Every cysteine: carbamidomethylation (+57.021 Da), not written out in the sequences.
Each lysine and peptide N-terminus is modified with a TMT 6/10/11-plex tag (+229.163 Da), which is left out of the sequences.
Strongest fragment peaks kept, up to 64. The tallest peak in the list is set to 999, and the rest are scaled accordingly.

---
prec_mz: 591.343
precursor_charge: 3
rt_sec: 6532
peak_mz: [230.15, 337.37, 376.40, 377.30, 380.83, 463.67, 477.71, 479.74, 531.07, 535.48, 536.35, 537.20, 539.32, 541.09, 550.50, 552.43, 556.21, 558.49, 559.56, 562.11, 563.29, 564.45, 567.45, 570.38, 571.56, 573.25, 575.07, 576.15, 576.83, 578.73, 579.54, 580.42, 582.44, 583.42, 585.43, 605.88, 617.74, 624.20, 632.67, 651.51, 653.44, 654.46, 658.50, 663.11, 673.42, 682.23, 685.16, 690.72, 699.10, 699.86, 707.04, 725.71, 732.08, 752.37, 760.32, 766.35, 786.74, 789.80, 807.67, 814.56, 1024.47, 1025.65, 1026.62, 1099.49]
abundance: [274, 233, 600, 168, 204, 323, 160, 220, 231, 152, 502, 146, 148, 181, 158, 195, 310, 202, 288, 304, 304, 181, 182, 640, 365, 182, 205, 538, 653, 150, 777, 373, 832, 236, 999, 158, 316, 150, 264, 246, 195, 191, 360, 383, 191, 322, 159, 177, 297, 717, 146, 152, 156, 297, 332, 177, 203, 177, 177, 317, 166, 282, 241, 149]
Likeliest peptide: ITLQEVVSHCK
Assignment confidence: high, 98%
Other possibilities: none
Elemental formula: C72[13C]8H136N18[15N]2O22S; Calculated mass: 1771.0068 Da; Matched intensity: 23%; Protein match: Ras GTPase-activating-like protein IQGAP3 (IQGAP3, Q86VI3); Protein's organism: Homo sapiens; Observed mass: 1771.007 Da; Stretches of unproven order: I1-E5
Peak labels: 337.37 = y3^2, 376.40 = y1, 377.30 = y1 13C, 380.83 = y4^2, 479.74 = y6^2, 536.35 = y2, 537.20 = y2 13C, 550.50 = b8^2, 585.43 = prec-H2O^3, 673.42 = y3, 699.10 = b10^2, 760.32 = y4, 814.56 = b5

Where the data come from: Sample source (organism): Homo sapiens. Digest: trypsin. How were the spectra acquired? On Orbitrap Fusion, using CID. Fragments were measured at unit resolution, so match them within 0.5 m/z.